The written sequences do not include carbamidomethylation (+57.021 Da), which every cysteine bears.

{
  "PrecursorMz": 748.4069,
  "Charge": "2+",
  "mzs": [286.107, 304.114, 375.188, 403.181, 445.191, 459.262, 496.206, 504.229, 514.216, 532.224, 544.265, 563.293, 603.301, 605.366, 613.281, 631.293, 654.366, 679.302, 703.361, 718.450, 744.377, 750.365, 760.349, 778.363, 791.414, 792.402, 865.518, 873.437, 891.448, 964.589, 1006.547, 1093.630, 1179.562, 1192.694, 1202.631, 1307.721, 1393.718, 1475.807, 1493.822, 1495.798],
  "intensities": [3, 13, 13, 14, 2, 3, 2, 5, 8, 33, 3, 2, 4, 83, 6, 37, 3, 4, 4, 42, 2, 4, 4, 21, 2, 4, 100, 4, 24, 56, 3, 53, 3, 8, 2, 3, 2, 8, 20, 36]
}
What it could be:
* STDVEVFLPK[hydroxyisobutyryl]FK (fairly high, 90%)
Mods: hydroxyisobutyrylation on K10
Calculated mass: 1494.7970 Da
Cleavages seen: 8 of 11
From protein: Leukocyte elastase inhibitor (Serpinb9, O08797)
Location: 262-273
Protein's organism: Mus musculus
Precursor neutral mass: 1494.799 Da
Stretches of unproven order: S1-T2, P9-K10, F11-K12
Fragment ions: 286.107 is b3-H2O, 304.114 is b3, 375.188 is a4, 403.181 is b4, 445.191 is int TDVE, 459.262 is int PK[hydroxyisobutyryl]F, 504.229 is a5, 514.216 is b5-H2O, 532.224 is b5, 603.301 is a6, 605.366 is y4, 613.281 is b6-H2O, 631.293 is b6, 654.366 is y10^2, 718.450 is y5, 750.365 is a7, 760.349 is b7-H2O, 778.363 is b7, 865.518 is y6, 873.437 is b8-H2O, 891.448 is b8, 964.589 is y7, 1093.630 is y8, 1192.694 is y9, 1202.631 is b10, 1307.721 is y10, 1495.798 is precursor

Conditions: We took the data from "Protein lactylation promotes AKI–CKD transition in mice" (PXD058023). The origin of the sample is Mus musculus. Sample conditions: material: kidney. The peptides come from proteins digested with trypsin. The mass spectrometer was timsTOF Pro. Processing: isotope clusters collapsed and converted to charge 1; other peaks left as measured.